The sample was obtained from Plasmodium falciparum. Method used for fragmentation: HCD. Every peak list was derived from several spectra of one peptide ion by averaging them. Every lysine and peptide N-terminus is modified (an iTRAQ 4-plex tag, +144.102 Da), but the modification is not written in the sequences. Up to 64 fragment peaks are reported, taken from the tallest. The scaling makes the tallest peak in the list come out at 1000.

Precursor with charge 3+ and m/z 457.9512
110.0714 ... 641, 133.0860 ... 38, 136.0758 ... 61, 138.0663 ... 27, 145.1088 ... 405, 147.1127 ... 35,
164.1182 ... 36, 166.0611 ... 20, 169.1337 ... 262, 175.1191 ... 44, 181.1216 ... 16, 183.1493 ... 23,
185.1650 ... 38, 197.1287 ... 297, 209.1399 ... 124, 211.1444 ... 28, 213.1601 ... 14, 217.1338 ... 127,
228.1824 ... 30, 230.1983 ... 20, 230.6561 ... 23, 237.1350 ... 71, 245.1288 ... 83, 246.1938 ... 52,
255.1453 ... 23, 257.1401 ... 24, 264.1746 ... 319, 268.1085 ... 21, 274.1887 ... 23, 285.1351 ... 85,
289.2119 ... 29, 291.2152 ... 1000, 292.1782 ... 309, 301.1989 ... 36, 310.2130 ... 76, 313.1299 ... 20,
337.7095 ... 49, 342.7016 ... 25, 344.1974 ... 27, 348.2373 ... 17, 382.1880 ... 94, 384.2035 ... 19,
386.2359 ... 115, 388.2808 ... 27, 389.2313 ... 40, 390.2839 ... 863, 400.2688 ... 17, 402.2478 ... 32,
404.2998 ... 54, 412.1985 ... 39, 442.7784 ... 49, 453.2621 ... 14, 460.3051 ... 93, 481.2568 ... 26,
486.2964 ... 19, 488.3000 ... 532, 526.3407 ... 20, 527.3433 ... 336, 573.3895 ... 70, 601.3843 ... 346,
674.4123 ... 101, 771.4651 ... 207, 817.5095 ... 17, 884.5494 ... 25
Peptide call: FPVLPFHVK
Certainty: almost certain
Formula: C64[13C]6H106N14[15N]2O12
Calculated monoisotopic mass: 1370.8318 Da
Order not shown by the fragments: none
What each peak is: 291.2152 -> y1, 390.2839 -> y2, 110.0714 -> imm(H), 488.3000 -> b3, 145.1088 -> tag ion, 601.3843 -> b4, 527.3433 -> y3, 264.1746 -> y3++, 292.1782 -> b1, 197.1287 -> internal PV, 169.1337 -> internal PV-CO, 771.4651 -> y5, 217.1338 -> internal PF-CO, 209.1399 -> internal HV-CO, 386.2359 -> y5++, 674.4123 -> y4, 382.1880 -> internal PFH, 460.3051 -> a3, 285.1351 -> internal FH, 245.1288 -> internal PF, 310.2130 -> internal PVL, 237.1350 -> internal HV, 573.3895 -> a4, 337.7095 -> y4++, 442.7784 -> y6++, 389.2313 -> b2, 185.1650 -> internal VL-CO, 211.1444 -> internal LP, 481.2568 -> internal PFHV, 884.5494 -> y6, 257.1401 -> internal FH-CO, 274.1887 -> y1-NH3, 183.1493 -> internal LP-CO, 384.2035 -> internal FHV, 213.1601 -> internal VL